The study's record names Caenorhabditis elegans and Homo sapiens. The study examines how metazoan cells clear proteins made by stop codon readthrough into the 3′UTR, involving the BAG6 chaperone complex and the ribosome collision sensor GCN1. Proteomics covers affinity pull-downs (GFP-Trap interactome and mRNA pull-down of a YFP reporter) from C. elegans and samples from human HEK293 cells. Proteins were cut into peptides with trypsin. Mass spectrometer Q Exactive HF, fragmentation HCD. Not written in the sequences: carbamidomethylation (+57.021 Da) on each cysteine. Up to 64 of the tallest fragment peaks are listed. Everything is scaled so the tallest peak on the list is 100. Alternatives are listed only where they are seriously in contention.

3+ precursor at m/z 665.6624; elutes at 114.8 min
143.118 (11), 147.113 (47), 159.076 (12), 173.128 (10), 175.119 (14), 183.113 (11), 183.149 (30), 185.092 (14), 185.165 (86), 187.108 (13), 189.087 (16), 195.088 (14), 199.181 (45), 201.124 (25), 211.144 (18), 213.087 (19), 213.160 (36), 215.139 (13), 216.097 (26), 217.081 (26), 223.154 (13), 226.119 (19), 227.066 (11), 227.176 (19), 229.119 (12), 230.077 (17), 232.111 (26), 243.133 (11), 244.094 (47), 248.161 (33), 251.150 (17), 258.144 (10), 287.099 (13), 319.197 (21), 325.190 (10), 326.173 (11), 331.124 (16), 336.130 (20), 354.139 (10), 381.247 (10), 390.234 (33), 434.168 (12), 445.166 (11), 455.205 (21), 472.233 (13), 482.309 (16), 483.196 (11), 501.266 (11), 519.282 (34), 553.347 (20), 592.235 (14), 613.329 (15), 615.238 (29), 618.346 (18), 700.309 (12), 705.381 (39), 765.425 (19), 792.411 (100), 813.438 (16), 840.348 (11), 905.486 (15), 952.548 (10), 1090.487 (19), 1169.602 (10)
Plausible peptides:
* LVSQDNFGNDLSSVEAATK [high]
Modifications: none
Formula: C84H135N23O33
Calculated monoisotopic mass: 1993.9593 Da
Error: +3.1 ppm
Matched intensity: 42%
Backbone bonds with an ion: 10 of 18
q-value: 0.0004
Species: Caenorhabditis elegans
Order not shown by the fragments: L1-V2, S3-D10
Explained peaks: 147.113 is y1, 248.161 is y2, 319.197 is y3, 390.234 is y4, 519.282 is y5, 618.346 is y6, 705.381 is y7, 792.411 is y8, 905.486 is y9, 213.160 is b2, 1090.487 is b10, 187.108 is y4-NH3^2+, 501.266 is y5-H2O, 185.165 is a2, 287.099 is internal GND, 331.124 is internal SQD, 434.168 is internal DNFG, 445.166 is internal SQDN